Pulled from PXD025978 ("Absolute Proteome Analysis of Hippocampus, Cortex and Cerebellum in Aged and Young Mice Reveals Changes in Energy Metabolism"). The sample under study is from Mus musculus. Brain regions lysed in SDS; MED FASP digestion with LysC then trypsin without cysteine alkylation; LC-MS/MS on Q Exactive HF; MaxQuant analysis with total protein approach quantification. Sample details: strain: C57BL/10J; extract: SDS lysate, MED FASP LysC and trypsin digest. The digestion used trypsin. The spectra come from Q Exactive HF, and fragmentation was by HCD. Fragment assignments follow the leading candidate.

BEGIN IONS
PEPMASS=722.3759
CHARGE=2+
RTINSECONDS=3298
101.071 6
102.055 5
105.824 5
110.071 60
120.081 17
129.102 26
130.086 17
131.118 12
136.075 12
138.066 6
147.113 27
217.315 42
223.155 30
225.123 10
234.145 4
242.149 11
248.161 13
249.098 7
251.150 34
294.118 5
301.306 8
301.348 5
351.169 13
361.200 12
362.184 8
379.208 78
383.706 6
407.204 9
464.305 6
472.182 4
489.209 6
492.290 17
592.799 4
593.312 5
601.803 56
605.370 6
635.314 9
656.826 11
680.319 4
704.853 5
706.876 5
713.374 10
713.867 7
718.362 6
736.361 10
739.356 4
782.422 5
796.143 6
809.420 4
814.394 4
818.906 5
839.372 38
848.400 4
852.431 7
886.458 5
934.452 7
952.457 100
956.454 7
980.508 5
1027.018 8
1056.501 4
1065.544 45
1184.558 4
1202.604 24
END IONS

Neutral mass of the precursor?
By the relation M = (m/z − 1.00728) × 2, M is 1442.737 Da.

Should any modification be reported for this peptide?
No.

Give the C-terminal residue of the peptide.
It is lysine (K).

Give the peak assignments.
y9 = 952.457, b3 = 379.208, Imm-H = 110.071, y11++ = 601.803, y10 = 1065.544, y8 = 839.372, HI internal = 251.150, HI-CO internal = 223.155, y1 = 147.113, y1-H2O = 129.102, y11 = 1202.604, b4 = 492.290, y1-NH3 = 130.086, y3 = 351.169, y2 = 248.161, b3-H2O = 361.200, y12-H2O++ = 656.826, b2 = 242.149, parent-H2O++ = 713.374, b2-NH3 = 225.123, y7 = 736.361, y6 = 635.314, b3-NH3 = 362.184, parent-NH3++ = 713.867, y9-H2O = 934.452, b5 = 605.370, Imm-Q = 101.071, y7-H2O = 718.362, b9 = 980.508, b7 = 809.420, y11-H2O++ = 592.799

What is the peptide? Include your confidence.
IQHILCTGNLCTK (prob. 0.99)

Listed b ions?
b2, b3, b4, b5, b7 and b9.

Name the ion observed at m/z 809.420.
Ion b7 is the peak at m/z 809.420: the first 7 residues (IQHILCT), charge 1+.

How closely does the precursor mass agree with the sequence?
Theory gives m/z 722.3760; the error is then -0.1 ppm.

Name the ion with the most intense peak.
The annotation at m/z 952.457 is y9, which stands for the last 9 residues (LCTGNLCTK), charge 1+.